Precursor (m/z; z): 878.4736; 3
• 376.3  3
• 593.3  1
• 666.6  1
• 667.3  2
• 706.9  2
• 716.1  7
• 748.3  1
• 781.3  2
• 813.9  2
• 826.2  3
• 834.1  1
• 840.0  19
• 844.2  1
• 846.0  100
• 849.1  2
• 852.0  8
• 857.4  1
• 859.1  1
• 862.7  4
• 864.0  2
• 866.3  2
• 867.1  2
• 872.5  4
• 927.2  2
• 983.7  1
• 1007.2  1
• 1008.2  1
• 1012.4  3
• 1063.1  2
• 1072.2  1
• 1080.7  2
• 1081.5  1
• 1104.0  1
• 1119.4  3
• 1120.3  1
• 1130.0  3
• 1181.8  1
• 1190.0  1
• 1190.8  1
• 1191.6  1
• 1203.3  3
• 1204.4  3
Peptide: [TMT6plex]-S[Phospho]LTGIEYK[TMT6plex]PVSATGAEDK[TMT6plex]
Confidence in the match: 80%
Next best: [TMT6plex]-SLT[Phospho]GIEYK[TMT6plex]PVSATGAEDK[TMT6plex] (20%)
The doubt is over which residue is modified.
Protein's organism: Mus musculus
Interpreted peaks (best match): [(376.3, "y1"), (667.3, "b8-H3PO4++"), (781.3, "b5"), (813.9, "b10++"), (846.0, "p-H3PO4+++"), (862.7, "y12++"), (872.5, "p-H2O+++"), (927.2, "y13++"), (1012.4, "y15++"), (1203.3, "y10"), (1204.4, "y10 iso1")]

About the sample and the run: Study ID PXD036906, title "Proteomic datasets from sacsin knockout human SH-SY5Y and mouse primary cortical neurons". Sample from Mus musculus. The digest was prepared with trypsin. Fragmentation by CID. Fragment masses are of low resolution, good to about 0.5 m/z.